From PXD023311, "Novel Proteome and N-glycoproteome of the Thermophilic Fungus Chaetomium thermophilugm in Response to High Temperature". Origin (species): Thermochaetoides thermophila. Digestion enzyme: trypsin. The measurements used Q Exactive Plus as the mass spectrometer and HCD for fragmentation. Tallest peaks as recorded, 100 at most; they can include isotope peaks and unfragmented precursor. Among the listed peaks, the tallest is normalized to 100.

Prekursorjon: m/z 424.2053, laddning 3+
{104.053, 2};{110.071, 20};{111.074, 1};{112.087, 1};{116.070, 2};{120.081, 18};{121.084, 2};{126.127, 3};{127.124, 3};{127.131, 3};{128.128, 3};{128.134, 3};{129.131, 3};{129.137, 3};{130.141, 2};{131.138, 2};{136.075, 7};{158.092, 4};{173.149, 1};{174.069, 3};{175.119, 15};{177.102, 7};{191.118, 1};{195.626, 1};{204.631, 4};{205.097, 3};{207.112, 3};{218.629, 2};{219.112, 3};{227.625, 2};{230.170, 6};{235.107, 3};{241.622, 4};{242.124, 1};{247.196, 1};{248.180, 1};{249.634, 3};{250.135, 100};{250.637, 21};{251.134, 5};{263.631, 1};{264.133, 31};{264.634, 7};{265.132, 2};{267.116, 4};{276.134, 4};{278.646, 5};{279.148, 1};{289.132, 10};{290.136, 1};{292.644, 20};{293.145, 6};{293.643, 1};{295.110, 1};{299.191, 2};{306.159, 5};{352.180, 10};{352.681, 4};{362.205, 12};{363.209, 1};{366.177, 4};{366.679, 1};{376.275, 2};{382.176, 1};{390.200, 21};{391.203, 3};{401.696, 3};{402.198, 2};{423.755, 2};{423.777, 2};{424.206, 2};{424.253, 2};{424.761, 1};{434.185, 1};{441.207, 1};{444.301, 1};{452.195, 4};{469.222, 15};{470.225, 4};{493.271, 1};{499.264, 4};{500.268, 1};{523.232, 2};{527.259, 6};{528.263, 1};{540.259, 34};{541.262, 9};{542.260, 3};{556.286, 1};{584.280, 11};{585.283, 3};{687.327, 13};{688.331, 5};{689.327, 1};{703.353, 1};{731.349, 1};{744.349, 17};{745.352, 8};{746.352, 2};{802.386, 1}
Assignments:
ion	m/z
y4	540.259
b2++	264.133
b1	390.200
Imm-H	110.071
b3++	292.644
Imm-F	120.081
y6	744.349
y3	469.222
y1	175.119
y5	687.327
a1	362.205
b3	584.280
y2-NH3	289.132
y4 M+1	541.262
y6 M+1	745.352
Imm-Y	136.075
b2++ M+1	264.634
int GF-CO	177.102
intact tag	230.170
b3++ M+1	293.145
b2	527.259
y2	306.159
y5 M+1	688.331
a2	499.264
y3-NH3	452.195
y1-NH3	158.092
int YM-CO	267.116
int GFA	276.134
y3 M+1	470.225
b4++	366.177
int GF	205.097
b1 M+1	391.203
b5++	401.696
tag reporter	127.131
tag reporter	126.127
int AY	235.107
tag reporter	127.124
int AY-CO	207.112
int FA	219.112
b3 M+1	585.283
tag reporter	128.134
tag reporter	128.128
tag reporter	129.131
y4 M+2	542.260
tag reporter	129.137
tag reporter	131.138
tag reporter	130.141
y6 M+2	746.352
Imm-M	104.053
y4-NH3	523.232
b5++ M+1	402.198
Imm-F M+1	121.084
precursor+++	424.206
int YM	295.110
int FAY	382.176
a1 M+1	363.209
y7++	441.207
a3	556.286
Imm-R-NH3	112.087
int FA-CO	191.118
b4++ M+1	366.679
b4	731.349
b5	802.386
b2 M+1	528.263
a4	703.353
Imm-H M+1	111.074
a2 M+1	500.268
b3++ M+2	293.643
y2-NH3 M+1	290.136
Potential peptides:
* [+229.1629]-C[+57.0215]HGFAYMR (almost certain, 99%)
Modifications: a TMT 6/10/11-plex tag on the N-terminus and carbamidomethylation on C1 | Calculated monoisotopic mass: 1269.5950 Da | Precursor mass error: -0.7 ppm | Matched intensity: 68% | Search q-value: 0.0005 | Protein: Pyruvate dehydrogenase E1 component subunit alpha, mitochondrial (CTHT_0069820, G0SHF3) | Protein positions: 139-146 | Organism: Chaetomium thermophilum | Observed mass: 1269.594 Da